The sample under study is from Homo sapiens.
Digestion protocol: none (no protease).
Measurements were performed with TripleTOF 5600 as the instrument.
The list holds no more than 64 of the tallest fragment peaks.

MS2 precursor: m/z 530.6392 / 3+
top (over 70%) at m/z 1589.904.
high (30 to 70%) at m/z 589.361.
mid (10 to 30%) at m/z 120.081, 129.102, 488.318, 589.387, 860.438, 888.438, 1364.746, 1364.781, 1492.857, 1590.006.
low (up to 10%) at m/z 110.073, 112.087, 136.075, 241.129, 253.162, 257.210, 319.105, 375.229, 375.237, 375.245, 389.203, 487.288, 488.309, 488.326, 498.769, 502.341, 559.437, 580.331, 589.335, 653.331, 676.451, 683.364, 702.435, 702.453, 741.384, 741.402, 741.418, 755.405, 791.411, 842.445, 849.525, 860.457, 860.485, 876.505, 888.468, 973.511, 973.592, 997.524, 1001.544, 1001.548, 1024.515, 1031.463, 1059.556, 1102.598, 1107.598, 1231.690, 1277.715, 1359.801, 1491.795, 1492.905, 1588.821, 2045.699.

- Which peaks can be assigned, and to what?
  {"112.087": "Imm-R-NH3", "120.081": "Imm-F", "375.237": "y(3)+", "488.318": "y(4)+", "589.361": "y(5)+", "702.453": "y(6)+", "741.384": "b(6)+", "849.525": "y(7)+", "860.457": "a(7)+", "888.468": "b(7)+", "1001.544": "b(8)+", "1102.598": "b(9)+", "1107.598": "y(9)+", "1364.746": "y(11)+", "1492.857": "y(12)+", "1589.904": "parent+"}

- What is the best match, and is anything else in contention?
  PKTREEFLTLIRS (confidence 99%)

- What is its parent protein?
  GTP cyclohydrolase 1 (GCH1, P30793), residues 238 to 250.

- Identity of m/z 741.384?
  The peak at m/z 741.384 is assigned to b(6)+, which represents the first 6 residues (PKTREE), charge 1+.